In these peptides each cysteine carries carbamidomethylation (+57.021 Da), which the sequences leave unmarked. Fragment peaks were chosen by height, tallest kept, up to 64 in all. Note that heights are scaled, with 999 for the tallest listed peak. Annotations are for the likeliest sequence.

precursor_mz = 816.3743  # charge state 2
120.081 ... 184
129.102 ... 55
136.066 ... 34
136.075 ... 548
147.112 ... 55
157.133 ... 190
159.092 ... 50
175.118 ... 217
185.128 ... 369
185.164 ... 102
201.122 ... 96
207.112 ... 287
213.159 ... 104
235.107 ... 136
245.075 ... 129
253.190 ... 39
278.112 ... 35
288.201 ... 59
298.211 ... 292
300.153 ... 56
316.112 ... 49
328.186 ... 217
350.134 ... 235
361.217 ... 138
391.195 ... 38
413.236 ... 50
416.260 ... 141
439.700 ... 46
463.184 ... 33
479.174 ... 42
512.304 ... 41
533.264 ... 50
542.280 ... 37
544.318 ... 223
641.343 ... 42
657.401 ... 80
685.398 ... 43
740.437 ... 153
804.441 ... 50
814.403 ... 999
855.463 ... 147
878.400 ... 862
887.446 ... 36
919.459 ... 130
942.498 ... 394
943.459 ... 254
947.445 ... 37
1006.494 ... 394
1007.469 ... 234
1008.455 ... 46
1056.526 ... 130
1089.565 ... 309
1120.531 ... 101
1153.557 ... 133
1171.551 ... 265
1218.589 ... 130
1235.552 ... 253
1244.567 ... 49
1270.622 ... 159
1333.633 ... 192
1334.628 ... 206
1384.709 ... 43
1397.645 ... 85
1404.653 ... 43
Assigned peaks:
mz,ion
175.118,y1
288.201,y2
416.260,y3
544.318,y4
657.401,y5
804.441,y6
919.459,y7
1006.494,y8
1153.557,y9
235.107,b2
350.134,b3
479.174,b4
740.437,y6-CH4SO
855.463,y7-CH4SO
942.498,y8-CH4SO
1089.565,y9-CH4SO
1333.633,y11-CH4SO
207.112,a2
316.112,int(ADE)
463.184,int(ADEF)
120.081,imm(F)
136.075,imm(Y)
1334.628,y11-CH4SO iso1
Suggested sequence: YADEFSDM[Oxidation]IQQLR
Probability: 99%
Modifications: oxidation on M8
Formula: C70H106N18O25S
Precursor error: +2.6 ppm
Bond coverage: 11 of 12
Protein: BAK (MEDL_66489, A0A8S3VCB8)
Neutral mass: 1630.734 Da

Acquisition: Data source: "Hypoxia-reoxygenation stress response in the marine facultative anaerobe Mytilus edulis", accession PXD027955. In terms of species, the sample is from Mytilus edulis. Recorded for this sample: material: digestive gland mitochondria; extract: phosphoprotein enrichment; treatment: normoxic control. Peptides were produced with trypsin as the protease. Which instrument? Q Exactive.